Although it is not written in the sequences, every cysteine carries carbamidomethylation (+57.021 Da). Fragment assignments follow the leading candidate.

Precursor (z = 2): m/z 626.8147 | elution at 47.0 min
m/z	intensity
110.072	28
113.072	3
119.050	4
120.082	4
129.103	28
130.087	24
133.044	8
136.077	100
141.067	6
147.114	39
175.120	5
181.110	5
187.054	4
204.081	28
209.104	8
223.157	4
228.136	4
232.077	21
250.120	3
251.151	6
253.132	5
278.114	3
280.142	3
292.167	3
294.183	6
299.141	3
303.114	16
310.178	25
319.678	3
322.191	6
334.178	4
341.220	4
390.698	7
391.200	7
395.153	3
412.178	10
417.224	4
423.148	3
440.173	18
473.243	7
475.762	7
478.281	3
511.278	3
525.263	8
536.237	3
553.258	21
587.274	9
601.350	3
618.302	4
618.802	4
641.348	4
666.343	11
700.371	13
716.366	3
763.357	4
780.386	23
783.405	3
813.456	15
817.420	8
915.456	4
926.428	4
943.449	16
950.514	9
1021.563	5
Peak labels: 110.072 = Imm-H, 129.103 = y1-H2O, 130.087 = y1-NH3, 133.044 = a1, 136.077 = Imm-Y, 147.114 = y1, 181.110 = AH-CO internal, 204.081 = a2, 209.104 = AH internal, 223.157 = HL-CO internal, 228.136 = IN internal, 232.077 = b2, 250.120 = NY-CO internal, 251.151 = HL internal, 278.114 = NY internal, 280.142 = AAH internal, 292.167 = y2-H2O, 303.114 = b3, 310.178 = y2, 322.191 = AHL internal, 341.220 = LIN internal, 390.698 = b7++, 391.200 = INY internal, 412.178 = a4, 440.173 = b4, 473.243 = y3, 475.762 = y7++, 478.281 = HLIN internal, 511.278 = y8++, 525.263 = a5, 553.258 = b5, 618.302 = precursor-NH3++, 618.802 = precursor-NH3++ isotope, 666.343 = b6, 700.371 = y5, 763.357 = b7-NH3, 780.386 = b7, 813.456 = y6, 915.456 = a8, 926.428 = b8-NH3, 943.449 = b8, 950.514 = y7
Possible sequences:
1) CAAHLINYYK 99%
Theoretical neutral mass: 1251.6070 Da | Intensity explained: 86% | Cleavages seen: 8 of 9 | Measured neutral mass: 1251.615 Da

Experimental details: The origin of the sample is Candida albicans. Experimental condition: material: isolated mitochondria; extract: FASP trypsin digest. The peptides come from proteins digested with trypsin. Spectra were recorded on LTQ Orbitrap Elite using HCD fragmentation.